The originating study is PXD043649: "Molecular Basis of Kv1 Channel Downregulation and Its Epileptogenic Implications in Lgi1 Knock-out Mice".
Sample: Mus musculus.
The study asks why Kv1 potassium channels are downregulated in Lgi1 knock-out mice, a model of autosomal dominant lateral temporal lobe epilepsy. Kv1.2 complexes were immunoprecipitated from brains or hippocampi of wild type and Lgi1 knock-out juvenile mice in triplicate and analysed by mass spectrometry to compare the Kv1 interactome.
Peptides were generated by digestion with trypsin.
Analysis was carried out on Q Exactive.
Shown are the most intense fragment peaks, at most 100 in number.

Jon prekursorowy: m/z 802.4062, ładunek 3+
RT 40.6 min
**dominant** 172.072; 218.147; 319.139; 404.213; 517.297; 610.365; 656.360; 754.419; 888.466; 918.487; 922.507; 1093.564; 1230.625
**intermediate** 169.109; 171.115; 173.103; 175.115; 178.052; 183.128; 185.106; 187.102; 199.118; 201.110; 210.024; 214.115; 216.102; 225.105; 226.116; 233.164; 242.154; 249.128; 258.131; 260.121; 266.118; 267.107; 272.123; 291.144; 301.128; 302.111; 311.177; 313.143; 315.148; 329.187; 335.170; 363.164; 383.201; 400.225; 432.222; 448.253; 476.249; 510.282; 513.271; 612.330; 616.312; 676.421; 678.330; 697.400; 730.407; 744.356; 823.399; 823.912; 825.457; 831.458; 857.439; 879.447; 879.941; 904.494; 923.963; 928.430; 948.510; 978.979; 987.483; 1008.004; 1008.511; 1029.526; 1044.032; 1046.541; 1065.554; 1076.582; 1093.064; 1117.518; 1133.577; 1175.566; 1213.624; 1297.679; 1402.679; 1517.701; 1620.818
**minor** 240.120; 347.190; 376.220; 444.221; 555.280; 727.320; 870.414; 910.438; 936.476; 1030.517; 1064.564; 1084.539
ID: NGFIQSLKDD(+57.02)PSQSTNVLGEAK
Match confidence: 60%
Other candidates: NGFIQSLKD(+57.02)DPSQSTNVLGEAK - 30%
Protein match: Immunoglobulin G-binding protein A (spa, P38507)
Marked peaks (top candidate): 218.147 = y2 | 347.190 = y3 | 404.213 = y4 | 517.297 = y5 | 730.407 = y7 | 831.458 = y8 | 918.487 = y9 | 1046.541 = y10 | 1133.577 = y11 | 1230.625 = y12 | 1402.679 = y13 | 1517.701 = y14 | 823.399 = y15++ | 879.941 = y16++ | 987.483 = y18++ | 1044.032 = y19++ | 172.072 = b2 | 319.139 = b3 | 432.222 = b4 | 1175.566 = b10 | 744.356 = b13++ | 1029.526 = y10-NH3 | 978.979 = y18-NH3++ | 301.128 = b3-H2O | 302.111 = b3-NH3 | 291.144 = a3 | 476.249 = FIQS internal